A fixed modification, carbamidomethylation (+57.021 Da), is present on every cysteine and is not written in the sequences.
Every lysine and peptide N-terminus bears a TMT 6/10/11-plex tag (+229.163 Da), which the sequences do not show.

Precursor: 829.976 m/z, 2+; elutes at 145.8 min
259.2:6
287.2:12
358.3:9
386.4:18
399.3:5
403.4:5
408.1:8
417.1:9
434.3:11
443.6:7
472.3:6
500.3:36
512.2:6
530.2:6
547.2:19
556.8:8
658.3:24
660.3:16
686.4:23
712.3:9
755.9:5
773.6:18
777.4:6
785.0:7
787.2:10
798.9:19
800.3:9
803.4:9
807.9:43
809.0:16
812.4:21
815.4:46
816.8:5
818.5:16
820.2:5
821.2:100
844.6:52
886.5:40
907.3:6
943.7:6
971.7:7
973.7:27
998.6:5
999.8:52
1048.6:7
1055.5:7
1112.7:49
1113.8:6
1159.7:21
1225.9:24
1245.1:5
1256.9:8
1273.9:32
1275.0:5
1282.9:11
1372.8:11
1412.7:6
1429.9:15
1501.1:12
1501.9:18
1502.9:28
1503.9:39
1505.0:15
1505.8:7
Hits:
* GVNWEALLLGTTR - confident
Molecular formula: C72[13C]4H124N19[15N]O21
Explained intensity: 62%
Cleavages seen: 10 of 12
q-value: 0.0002
From protein: cAMP-dependent protein kinase type 1 (PAPYR_2905, A0ABQ8UQW3)
Protein's organism: Paratrimastix pyriformis
Order not shown by the fragments: T11-R13
Fragment ions:
ion	m/z
b1	287.2
a2	358.3
b2	386.4
y4	434.3
a3	472.3
b3	500.3
y5	547.2
a4	658.3
y6	660.3
b4	686.4
y7	773.6
b5	815.4
p-H2O^2	821.2
y8	844.6
b6	886.5
a7	971.7
y9	973.7
b7	999.8
b8	1112.7
b8+i	1113.8
y10	1159.7
b9	1225.9
y11-NH3	1256.9
y11	1273.9
y11+i	1275.0
b10	1282.9
y12	1372.8

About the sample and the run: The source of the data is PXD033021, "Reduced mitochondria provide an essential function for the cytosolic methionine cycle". The sample under study is from Paratrimastix pyriformis. Recorded for this sample: material: cells; tmt channels: differential centrifugation subcellular fractions (LOPIT). The enzyme used for digestion was trypsin. Instrument and fragmentation method: Orbitrap Fusion, CID. Low-resolution MS/MS; allow 0.5 m/z on fragment masses.